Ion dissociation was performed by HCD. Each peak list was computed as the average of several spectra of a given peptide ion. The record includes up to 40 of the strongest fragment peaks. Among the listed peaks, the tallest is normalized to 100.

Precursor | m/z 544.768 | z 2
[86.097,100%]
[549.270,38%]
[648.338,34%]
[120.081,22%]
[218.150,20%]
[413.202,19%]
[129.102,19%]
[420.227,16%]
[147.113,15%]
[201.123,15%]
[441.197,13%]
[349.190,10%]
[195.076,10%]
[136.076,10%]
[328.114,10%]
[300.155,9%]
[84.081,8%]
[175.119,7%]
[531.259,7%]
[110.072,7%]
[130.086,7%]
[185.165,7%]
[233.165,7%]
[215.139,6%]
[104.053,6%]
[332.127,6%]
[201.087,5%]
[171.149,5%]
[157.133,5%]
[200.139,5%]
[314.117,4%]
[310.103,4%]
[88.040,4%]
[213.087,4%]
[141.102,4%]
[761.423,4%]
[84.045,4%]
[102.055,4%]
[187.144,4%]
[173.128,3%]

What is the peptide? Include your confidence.
Q(-17.03)TDLVEAMAK, 0.99

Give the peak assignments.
[(84.045, "a1"), (84.081, "Imm-K-NH3"), (86.097, "Imm-L/I"), (88.040, "Imm-D"), (102.055, "Imm-E"), (104.053, "Imm-M"), (129.102, "y1-H2O"), (130.086, "y1-NH3"), (147.113, "y1"), (195.076, "b2-H2O"), (200.139, "y2-H2O"), (201.087, "EA internal"), (201.123, "y2-NH3"), (213.087, "b2"), (218.150, "y2"), (300.155, "VEA internal"), (310.103, "b3-H2O"), (314.117, "EAM-H2O internal"), (328.114, "b3"), (332.127, "EAM internal"), (349.190, "y3"), (413.202, "a4"), (420.227, "y4"), (441.197, "b4"), (531.259, "y5-H2O"), (549.270, "y5"), (648.338, "y6"), (761.423, "y7")]

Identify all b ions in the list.
b2, b3 and b4.